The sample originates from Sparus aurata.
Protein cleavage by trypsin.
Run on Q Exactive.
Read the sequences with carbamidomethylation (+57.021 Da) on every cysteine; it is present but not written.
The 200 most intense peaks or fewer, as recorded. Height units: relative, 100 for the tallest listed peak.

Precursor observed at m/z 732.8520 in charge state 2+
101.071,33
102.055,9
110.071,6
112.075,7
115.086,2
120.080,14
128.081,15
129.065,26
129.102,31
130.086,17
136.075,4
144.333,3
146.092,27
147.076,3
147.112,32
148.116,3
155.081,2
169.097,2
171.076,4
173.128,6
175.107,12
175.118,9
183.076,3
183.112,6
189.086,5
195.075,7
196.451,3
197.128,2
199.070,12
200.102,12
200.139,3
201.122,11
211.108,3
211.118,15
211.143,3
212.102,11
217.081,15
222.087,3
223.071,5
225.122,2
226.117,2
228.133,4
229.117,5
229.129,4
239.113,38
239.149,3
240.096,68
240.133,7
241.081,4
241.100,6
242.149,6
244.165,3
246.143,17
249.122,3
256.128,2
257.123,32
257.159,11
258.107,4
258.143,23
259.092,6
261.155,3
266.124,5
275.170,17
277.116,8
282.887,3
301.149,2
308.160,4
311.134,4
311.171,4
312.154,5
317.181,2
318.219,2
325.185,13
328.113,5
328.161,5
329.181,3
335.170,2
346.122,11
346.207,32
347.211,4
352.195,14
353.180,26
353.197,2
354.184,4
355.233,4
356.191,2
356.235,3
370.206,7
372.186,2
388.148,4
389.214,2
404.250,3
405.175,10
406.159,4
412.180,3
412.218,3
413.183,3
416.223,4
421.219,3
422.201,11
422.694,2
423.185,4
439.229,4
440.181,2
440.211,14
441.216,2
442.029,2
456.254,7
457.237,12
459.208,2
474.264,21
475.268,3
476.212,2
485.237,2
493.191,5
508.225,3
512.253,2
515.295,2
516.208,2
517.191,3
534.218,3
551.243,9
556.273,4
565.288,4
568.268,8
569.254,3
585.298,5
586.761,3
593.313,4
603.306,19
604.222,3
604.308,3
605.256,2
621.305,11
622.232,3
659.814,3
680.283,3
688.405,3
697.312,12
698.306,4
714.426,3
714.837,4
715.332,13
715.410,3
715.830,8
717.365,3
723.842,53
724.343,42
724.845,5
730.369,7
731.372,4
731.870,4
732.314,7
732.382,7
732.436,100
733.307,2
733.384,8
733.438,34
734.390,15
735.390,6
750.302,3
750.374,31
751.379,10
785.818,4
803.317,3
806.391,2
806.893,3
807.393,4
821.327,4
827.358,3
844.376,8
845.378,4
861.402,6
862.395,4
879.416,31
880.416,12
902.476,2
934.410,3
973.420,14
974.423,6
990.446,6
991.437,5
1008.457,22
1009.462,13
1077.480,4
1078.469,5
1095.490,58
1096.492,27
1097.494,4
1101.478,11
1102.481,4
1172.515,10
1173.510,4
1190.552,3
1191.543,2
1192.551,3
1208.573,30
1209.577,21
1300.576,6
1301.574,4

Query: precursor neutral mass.
A neutral mass of 1463.689 Da follows from (m/z − 1.00728) × 2.

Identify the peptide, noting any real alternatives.
* QQLSEEFEQAQK: 99%

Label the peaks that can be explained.
147.11 = y_1 | 275.17 = y_2 | 346.21 = y_3 | 474.26 = y_4 | 603.31 = y_5 | 750.37 = y_6 | 879.42 = y_7 | 440.21 = y_7^2+ | 1008.46 = y_8 | 1095.49 = y_9 | 1208.57 = y_10 | 257.12 = b_2 | 370.21 = b_3 | 457.24 = b_4 | 129.10 = y_1-H2O | 130.09 = y_1-NH3 | 257.16 = y_2-H2O | 258.14 = y_2-NH3 | 329.18 = y_3-NH3 | 456.25 = y_4-H2O | 585.30 = y_5-H2O | 861.40 = y_7-H2O | 990.45 = y_8-H2O | 1077.48 = y_9-H2O | 1078.47 = y_9-NH3 | 1190.55 = y_10-H2O | 659.81 = y_11-H2O^2+ | 239.11 = b_2-H2O | 240.10 = b_2-NH3 | 352.20 = b_3-H2O | 353.18 = b_3-NH3 | 439.23 = b_4-H2O | 568.27 = b_5-H2O | 569.25 = b_5-NH3 | 697.31 = b_6-H2O | 844.38 = b_7-H2O | 973.42 = b_8-H2O | 1101.48 = b_9-H2O | 1172.52 = b_10-H2O | 1300.58 = b_11-H2O | 101.07 = a_1 | 229.13 = a_2 | 723.84 = precursor-H2O^2+ | 173.13 = internal LS-CO | 183.11 = internal LS-H2O | 189.09 = internal SE-CO | 199.07 = internal SE-H2O | 200.10 = internal QA | 201.12 = internal LS | 217.08 = internal SE | 241.08 = internal EE-H2O | 242.15 = internal QL | 249.12 = internal EF-CO | 258.11 = internal EQ | 259.09 = internal EE | 277.12 = internal EF | 328.11 = internal SEE-H2O | 328.16 = internal QAQ | 346.12 = internal SEE | 388.15 = internal EEF-H2O | 405.18 = internal FEQ | 406.16 = internal EEF | 459.21 = internal LSEE | 476.21 = internal FEQA | 493.19 = internal SEEF | 534.22 = internal EFEQ | 102.06 = imm(E) | 120.08 = imm(F) | 148.12 = y_1 M+1 | 241.10 = b_2-NH3 M+1 | 347.21 = y_3 M+1 | 353.20 = b_3-H2O M+1 | 354.18 = b_3-NH3 M+1 | 475.27 = y_4 M+1 | 604.31 = y_5 M+1 | 724.34 = precursor-H2O^2+ M+1 | 724.85 = precursor-H2O^2+ M+2 | 751.38 = y_6 M+1 | 845.38 = b_7-H2O M+1 | 880.42 = y_7 M+1 | 974.42 = b_8-H2O M+1 | 1009.46 = y_8 M+1 | 1096.49 = y_9 M+1 | 1097.49 = y_9 M+2 | 1102.48 = b_9-H2O M+1 | 1173.51 = b_10-H2O M+1 | 1209.58 = y_10 M+1 | 1301.57 = b_11-H2O M+1

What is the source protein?
Ribosome binding protein 1a (RRBP1, A0A671YV38), residues 991 to 1002.

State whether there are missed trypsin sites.
Count: 0.

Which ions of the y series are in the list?
y1, y2, y3, y4, y5, y6, y7, y8, y9 and y10.